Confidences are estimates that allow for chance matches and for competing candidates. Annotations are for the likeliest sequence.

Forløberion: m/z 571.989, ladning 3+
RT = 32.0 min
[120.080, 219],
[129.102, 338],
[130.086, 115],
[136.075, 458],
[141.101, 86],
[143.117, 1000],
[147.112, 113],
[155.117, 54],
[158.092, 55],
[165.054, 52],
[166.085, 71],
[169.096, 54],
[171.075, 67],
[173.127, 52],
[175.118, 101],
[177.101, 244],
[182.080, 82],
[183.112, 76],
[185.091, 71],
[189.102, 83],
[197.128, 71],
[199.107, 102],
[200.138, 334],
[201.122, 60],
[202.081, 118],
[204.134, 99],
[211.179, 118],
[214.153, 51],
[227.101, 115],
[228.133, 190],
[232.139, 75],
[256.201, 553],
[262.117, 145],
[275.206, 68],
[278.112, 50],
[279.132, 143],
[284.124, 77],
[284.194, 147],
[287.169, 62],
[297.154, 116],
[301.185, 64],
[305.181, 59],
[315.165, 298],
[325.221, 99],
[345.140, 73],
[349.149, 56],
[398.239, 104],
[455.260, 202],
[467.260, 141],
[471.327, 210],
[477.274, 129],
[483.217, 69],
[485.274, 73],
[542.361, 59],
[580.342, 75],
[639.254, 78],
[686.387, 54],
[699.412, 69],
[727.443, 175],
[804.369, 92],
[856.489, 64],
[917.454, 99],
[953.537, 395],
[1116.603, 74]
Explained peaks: 147.11 y1, 275.21 y2, 471.33 y4, 542.36 y5, 727.44 y7, 856.49 y8, 953.54 y9, 477.27 y9++, 1116.60 y10, 284.19 b2, 398.24 b3, 485.27 b4, 129.10 y1-H2O, 130.09 y1-NH3, 467.26 b4-H2O, 580.34 b5-H2O, 143.12 a1, 256.20 a2, 141.10 AP-CO internal, 169.10 AP internal, 173.13 SL-CO internal, 183.11 SL-H2O internal, 197.13 PV internal, 199.11 PE-CO internal, 200.14 IN-CO internal, 201.12 SL internal, 202.08 NS internal, 227.10 PE internal, 228.13 IN internal, 284.12 PEG internal, 297.15 QAP internal, 315.17 INS internal, 325.22 PVK internal, 483.22 PEGQA internal, 136.08 imm. Y
First choice: [+57.0215]-LINSLYPEGQAPVKK, more likely than not, 70%

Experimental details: The protein sample was treated with trypsin for digestion. Ion dissociation was performed by HCD.